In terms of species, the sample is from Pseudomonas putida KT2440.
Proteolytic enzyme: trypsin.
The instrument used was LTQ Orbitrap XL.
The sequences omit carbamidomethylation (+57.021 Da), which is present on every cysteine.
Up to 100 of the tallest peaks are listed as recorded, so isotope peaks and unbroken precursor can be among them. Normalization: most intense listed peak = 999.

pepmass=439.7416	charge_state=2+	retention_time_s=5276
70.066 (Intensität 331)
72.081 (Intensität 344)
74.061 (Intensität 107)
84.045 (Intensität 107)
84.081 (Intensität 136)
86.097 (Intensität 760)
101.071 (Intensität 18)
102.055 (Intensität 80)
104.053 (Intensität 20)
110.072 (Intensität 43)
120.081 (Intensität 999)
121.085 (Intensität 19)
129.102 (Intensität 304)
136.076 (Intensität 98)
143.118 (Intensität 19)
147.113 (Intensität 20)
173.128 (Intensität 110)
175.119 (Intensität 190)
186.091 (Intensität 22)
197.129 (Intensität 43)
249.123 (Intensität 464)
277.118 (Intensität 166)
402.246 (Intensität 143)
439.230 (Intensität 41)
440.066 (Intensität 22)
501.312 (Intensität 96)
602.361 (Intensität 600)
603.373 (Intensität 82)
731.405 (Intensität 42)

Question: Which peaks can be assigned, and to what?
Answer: 175.119 -> y1 +R; 402.246 -> y3 +LN; 501.312 -> y4 +V; 602.361 -> y5 +T; 731.405 -> y6 +E; 277.118 -> b2 +FE; 249.123 -> a2; 72.081 -> immonium V; 74.061 -> immonium T; 84.045 -> immonium E-H2O; 86.097 -> immonium L/I; 102.055 -> immonium E; 120.081 -> immonium F; 121.085 -> immonium F isotope

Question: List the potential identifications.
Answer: FETVLNR
Confidence: 99%

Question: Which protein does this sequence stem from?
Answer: Transposase (PP_4091, Q88FK3), residues 197 to 203 (shared; other genes: 1).

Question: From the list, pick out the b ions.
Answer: b2.

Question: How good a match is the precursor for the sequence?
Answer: +3.3 ppm, based on a calculated m/z of 439.7402.

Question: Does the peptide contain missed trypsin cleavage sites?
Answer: None were missed.